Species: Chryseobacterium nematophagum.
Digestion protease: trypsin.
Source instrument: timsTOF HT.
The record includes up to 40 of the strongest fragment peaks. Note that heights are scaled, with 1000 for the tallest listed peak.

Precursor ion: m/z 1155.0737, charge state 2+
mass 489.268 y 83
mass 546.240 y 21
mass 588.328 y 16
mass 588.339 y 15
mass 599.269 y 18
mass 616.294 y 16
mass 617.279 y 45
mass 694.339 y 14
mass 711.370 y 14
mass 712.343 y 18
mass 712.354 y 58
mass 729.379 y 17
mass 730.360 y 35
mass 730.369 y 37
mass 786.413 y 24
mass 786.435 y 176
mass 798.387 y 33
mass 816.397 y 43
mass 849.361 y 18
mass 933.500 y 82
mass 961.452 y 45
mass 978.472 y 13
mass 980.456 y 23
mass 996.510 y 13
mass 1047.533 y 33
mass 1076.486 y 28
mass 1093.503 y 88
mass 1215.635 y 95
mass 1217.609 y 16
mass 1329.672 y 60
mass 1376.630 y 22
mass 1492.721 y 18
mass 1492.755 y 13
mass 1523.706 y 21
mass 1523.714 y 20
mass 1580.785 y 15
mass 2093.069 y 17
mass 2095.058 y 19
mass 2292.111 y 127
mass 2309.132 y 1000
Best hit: SQ(deam)TIDALSYNPANFPTVNVEK
Assignment confidence: probable, 85%
Other candidates: SQTIDALSYNPANFPTVNVEK as its M+1 isotope (outside chance, 10%)
Mods: deamidation on Q2 | Precursor mass error: +4.6 ppm | Matched intensity: 75% | Bonds covered: 13 of 20 | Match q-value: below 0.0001 | Precursor neutral mass: 2308.133 Da | Residues whose order the peaks leave open: S1-Q2, I4-D5, P11-A12, P15-T16, N18-K21
Fragment assignments for the leading candidate: 489.27 is y4; 588.34 is y5 +V; 786.44 is y7 +PT; 933.50 is y8 +F; 1047.53 is y9 +N; 1215.64 is y11 +PA; 1329.67 is y12 +N; 1492.76 is y13 +Y; 996.51 is y18²⁺; 2093.07 is y19 +T; 546.24 is b5; 617.28 is b6 +A; 730.36 is b7 +L; 980.46 is b9 +SY; 1376.63 is b13; 1523.71 is b14 +F; 599.27 is b6-H2O; 712.35 is b7-H2O; 1076.49 is b10-H2O; 2309.13 is precursor